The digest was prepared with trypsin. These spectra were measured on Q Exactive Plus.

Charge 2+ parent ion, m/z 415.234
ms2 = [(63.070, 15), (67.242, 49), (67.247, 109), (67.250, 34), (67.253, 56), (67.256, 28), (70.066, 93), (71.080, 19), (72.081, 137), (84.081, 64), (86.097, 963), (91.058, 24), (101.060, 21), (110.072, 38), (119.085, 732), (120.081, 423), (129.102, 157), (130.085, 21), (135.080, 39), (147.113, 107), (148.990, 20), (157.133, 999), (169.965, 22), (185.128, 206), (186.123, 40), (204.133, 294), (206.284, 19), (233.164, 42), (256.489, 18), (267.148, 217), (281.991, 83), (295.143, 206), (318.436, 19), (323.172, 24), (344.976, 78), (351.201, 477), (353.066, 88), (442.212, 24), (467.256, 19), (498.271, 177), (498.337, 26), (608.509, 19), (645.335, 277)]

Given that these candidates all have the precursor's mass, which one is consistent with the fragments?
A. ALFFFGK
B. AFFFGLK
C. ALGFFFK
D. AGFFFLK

Option A: ALFFFGK.

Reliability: 99%
Marked peaks:
84.081 Imm-K-NH3
86.097 Imm-L/I
120.081 Imm-F
129.102 y1-H2O
130.085 y1-NH3
147.113 y1
157.133 a2
185.128 b2
186.123 y2-H2O
204.133 y2
267.148 FF-CO internal
295.143 FF internal
323.172 y5++
351.201 y3
442.212 FFF internal
498.271 y4
645.335 y5